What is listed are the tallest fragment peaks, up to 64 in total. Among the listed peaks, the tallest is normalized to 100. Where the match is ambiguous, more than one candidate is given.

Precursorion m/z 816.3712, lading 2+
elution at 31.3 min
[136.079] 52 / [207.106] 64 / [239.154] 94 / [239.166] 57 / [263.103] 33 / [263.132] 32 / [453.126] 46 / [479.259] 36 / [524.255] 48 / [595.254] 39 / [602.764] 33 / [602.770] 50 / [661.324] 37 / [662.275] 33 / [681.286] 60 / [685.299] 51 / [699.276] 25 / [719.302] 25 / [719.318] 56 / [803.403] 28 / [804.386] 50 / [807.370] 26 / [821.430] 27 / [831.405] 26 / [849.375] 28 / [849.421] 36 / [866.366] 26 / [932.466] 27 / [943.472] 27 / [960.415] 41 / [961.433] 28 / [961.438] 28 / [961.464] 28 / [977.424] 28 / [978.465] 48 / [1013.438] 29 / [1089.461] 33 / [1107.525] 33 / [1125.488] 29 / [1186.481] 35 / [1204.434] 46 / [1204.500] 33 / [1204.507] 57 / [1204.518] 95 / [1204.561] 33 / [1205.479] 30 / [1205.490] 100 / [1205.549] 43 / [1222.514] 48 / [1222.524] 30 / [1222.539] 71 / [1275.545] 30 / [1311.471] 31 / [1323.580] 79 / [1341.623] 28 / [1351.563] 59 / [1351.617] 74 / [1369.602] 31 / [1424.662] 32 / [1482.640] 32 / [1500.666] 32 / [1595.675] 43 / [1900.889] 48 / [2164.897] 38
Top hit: QDLGQHGLEEDFML 0.99
Elemental formula: C70H106N18O25S
Matched intensity: 33%
Protein match: Serglycin (SRGN, P10124)
Position in protein: 145-158
Order taken from the database: Q1-L3, G4-L8
Fragment annotation: 1205.490 -> b11-NH3+, 1204.518 -> b11-H2O+, 1351.617 -> b12-H2O+, 1222.539 -> b11+, 719.318 -> b7-NH3+, 685.299 -> b12++, 524.255 -> b5-H2O+, 978.465 -> b9+, 849.421 -> b8+, 602.764 -> b11-H2O++, 1107.525 -> b10+, 1500.666 -> b13+, 1482.640 -> b13-H2O+, 1369.602 -> b12+, 1275.545 -> y11+, 961.438 -> b9-NH3+, 821.430 -> a8+, 807.370 -> precursor-H2O++, 831.405 -> b8-H2O+

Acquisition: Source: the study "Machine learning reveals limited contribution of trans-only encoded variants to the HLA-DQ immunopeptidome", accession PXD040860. The material is from Homo sapiens. The sample: run type: fraction series; strain: IHW09093; material: HLA-homozygous B lymphoblastoid cells; medium: RPMI with 15% fetal bovine serum and sodium pyruvate; extract: HLA-DQ-bound peptides (SPVL3 antibody affinity eluate); fraction: RP-HPLC fraction 24. Enzyme: none (no digestion step). The measurements were made on TripleTOF 5600.